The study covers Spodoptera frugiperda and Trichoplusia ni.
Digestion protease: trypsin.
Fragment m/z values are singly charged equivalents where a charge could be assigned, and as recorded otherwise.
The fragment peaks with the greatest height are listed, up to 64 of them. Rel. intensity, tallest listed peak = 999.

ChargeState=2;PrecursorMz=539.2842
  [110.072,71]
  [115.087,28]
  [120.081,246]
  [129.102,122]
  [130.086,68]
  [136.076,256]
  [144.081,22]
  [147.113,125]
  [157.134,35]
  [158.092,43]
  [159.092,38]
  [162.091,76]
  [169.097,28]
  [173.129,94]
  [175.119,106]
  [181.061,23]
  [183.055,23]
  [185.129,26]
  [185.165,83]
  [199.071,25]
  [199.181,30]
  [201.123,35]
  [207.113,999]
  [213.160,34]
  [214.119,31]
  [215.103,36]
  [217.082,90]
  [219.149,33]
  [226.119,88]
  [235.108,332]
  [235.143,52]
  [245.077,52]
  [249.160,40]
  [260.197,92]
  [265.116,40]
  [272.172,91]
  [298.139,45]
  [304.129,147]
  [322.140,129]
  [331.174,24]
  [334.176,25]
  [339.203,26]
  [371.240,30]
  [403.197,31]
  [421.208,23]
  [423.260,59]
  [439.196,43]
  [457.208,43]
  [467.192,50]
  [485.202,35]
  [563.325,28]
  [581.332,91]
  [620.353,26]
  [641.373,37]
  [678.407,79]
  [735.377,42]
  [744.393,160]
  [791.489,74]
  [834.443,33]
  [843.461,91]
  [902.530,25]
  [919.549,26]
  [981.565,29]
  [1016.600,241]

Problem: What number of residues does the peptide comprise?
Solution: It contains 9 residues.

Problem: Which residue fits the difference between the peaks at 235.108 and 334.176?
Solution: A gap of 99.068 fits valine (V), residue mass 99.068.

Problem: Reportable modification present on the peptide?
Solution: None.

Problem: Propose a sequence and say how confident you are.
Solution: SFVYGTYIK
Posterior probability: 99%
Close rivals: nothing close

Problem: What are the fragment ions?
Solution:
immonium F	120.081
y1-H2O	129.102
y1-NH3	130.086
immonium Y	136.076
y1	147.113
a2	207.113
b2	235.108
y2	260.197
int(TY)	265.116
int(YGT-H2O)	304.129
int(YGT)	322.140
b3	334.176
int(VYGT)	421.208
y3	423.260
int(YGTY)	485.202
y5	581.332
y6	744.393
y7	843.461

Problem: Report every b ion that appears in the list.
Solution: b2 and b3.

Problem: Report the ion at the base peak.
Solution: m/z 207.113, ion a2, the first 2 residues (SF), charge 1+, minus CO.

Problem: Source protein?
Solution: Phosphatidylserine decarboxylase proenzyme, mitochondrial (LOC118281176, A0A9R0DJY1, Spodoptera frugiperda), residues 113 to 121; number of other genes with the same peptide: 1.

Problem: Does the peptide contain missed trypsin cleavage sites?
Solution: Missed sites: 0.